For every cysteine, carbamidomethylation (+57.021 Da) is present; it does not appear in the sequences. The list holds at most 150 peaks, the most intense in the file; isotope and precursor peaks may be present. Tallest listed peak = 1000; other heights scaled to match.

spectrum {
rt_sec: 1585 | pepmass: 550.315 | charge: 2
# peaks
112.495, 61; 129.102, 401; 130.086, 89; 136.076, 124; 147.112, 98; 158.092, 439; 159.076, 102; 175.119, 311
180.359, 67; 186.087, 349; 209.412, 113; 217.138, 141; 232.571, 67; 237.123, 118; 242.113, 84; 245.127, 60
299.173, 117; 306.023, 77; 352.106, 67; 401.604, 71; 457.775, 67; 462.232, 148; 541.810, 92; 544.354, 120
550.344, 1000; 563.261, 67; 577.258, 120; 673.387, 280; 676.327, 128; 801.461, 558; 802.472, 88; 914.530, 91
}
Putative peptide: NAIQEIQRK
Confidence: 0.99
Alternative assignments: nothing close
Modifications: none
Elemental formula: C46H82N16O15
Calculated monoisotopic mass: 1098.6146 Da
Matched intensity: 47%
Backbone bonds with an ion: 5 of 8
Taxon: Homo sapiens
Precursor neutral mass: 1098.615 Da
Peak labels: 129.102 y1-18 | 130.086 y1-17 | 147.112 y1 | 158.092 a2 | 186.087 b2 | 299.173 b3 | 457.775 y7^2 | 541.810 prec-17^2 | 544.354 y4 | 673.387 y5 | 801.461 y6 | 914.530 y7

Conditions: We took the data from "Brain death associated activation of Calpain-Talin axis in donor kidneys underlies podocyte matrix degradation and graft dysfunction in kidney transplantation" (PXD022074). Sample organism: Homo sapiens. Experimental condition: run type: fraction series; material: kidney cortex biopsy, pooled; fraction: gel slice 09. Digested with trypsin. The instrument in this experiment was Q Exactive HF.